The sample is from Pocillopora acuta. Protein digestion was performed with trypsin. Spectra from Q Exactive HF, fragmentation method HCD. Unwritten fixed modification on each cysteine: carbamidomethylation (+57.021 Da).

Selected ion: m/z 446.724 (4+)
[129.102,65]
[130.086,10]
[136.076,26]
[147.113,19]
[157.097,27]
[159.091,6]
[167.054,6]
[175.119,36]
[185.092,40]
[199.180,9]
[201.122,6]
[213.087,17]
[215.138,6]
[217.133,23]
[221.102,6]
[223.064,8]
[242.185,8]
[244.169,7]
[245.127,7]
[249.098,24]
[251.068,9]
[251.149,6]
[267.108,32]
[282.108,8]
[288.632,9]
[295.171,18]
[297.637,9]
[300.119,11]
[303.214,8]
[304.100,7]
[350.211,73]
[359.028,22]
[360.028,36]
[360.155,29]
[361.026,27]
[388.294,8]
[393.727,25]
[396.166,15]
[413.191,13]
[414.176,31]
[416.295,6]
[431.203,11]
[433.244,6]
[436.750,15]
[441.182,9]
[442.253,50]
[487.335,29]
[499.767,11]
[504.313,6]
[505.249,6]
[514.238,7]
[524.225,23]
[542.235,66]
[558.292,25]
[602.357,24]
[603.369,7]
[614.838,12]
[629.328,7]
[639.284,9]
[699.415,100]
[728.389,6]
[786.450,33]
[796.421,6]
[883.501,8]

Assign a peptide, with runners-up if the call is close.
EHFQPFDPSPDAIKR
How sure: 99%
Other contenders: none found

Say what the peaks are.
PS-CO internal 157.097, y1 175.119, PS internal 185.092, DP internal 213.087, PF-CO internal 217.133, IK internal 242.185, y4(2+) 244.169, PF internal 245.127, b2-H2O 249.098, b2 267.108, DPS-H2O internal 282.108, y8(3+) 295.171, DPS internal 300.119, y2 303.214, y6(2+) 350.211, PFD internal 360.155, y7(2+) 393.727, b3-H2O 396.166, HFQ internal 413.191, b3 414.176, y3 416.295, y8-H2O(2+) 433.244, y8(2+) 442.253, y4 487.335, y9(2+) 499.767, a4 514.238, b4-H2O 524.225, b4 542.235, y5 602.357, b5 639.284, y6 699.415, y7 786.450, y8 883.501

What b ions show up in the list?
b2, b3, b4 and b5.